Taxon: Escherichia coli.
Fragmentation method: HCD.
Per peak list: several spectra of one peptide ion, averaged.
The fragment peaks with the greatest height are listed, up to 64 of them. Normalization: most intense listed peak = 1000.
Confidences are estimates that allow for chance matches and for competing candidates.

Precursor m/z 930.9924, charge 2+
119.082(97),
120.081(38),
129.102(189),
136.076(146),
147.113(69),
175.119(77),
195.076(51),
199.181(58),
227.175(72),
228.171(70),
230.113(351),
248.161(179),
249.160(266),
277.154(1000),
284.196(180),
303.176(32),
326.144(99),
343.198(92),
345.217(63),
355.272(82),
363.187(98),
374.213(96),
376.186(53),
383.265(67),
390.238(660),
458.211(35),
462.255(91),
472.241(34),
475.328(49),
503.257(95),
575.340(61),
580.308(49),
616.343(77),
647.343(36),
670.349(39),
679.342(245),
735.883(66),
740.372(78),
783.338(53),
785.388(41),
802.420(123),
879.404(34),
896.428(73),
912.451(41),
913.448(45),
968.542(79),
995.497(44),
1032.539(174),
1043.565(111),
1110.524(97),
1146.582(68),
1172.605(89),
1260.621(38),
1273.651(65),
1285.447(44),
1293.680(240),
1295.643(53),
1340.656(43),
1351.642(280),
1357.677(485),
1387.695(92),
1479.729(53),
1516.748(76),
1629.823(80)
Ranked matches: {"YLLLPN(+0.98)NPNM(+15.99)VIVDTK": "98%"}
Formula: C84H137N19O26S | Theoretical neutral mass: 1859.9703 Da | Backbone bonds with an ion: 9 of 15 | Protein match: Glycerol dehydrogenase (gldA, P0A9S5) | Position in protein: 140-155 | Species: Escherichia coli | Order taken from the database: Y1-L2, L4-N6, P8-V11
Fragment annotation: 147.113 = y1 | 248.161 = y2 | 363.187 = y3 | 462.255 = y4 | 575.340 = y5 | 1032.539 = y9 | 1146.582 = y10 | 277.154 = b2 | 390.238 = b3 | 129.102 = y1-H2O | 968.542 = y9-CH4SO | 1340.656 = y12-H2O | 249.160 = a2 | 326.144 = internal NPN | 458.211 = internal PNM(+15.99)V | 136.076 = immonium Y